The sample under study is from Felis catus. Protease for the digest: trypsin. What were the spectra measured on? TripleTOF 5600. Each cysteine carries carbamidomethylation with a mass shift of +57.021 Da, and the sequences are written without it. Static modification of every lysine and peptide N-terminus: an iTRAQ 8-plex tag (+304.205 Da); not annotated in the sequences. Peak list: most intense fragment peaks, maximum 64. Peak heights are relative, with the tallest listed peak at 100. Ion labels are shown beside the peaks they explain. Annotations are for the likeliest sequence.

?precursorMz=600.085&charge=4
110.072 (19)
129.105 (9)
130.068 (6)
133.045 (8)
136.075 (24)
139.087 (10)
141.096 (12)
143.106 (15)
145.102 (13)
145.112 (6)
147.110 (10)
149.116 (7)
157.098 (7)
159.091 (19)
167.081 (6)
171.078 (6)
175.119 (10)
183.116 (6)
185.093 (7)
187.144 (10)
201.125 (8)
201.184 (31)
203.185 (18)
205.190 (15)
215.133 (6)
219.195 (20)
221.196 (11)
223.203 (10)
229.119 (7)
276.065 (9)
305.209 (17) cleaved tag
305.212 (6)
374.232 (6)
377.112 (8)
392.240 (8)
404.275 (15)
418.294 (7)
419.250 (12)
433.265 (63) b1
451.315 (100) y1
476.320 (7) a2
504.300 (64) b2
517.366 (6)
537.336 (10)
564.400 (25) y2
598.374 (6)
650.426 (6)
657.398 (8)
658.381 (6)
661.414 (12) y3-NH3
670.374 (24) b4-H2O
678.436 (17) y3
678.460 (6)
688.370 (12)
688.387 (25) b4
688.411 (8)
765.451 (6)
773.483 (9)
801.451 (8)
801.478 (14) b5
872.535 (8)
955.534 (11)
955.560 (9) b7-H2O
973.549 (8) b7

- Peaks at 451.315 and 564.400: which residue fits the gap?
  The observed gap, 113.085, agrees with the residue mass of leucine or isoleucine (L/I), 113.084.

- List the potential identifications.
  1. QAPSIATIGSTCDLNLK - 0.99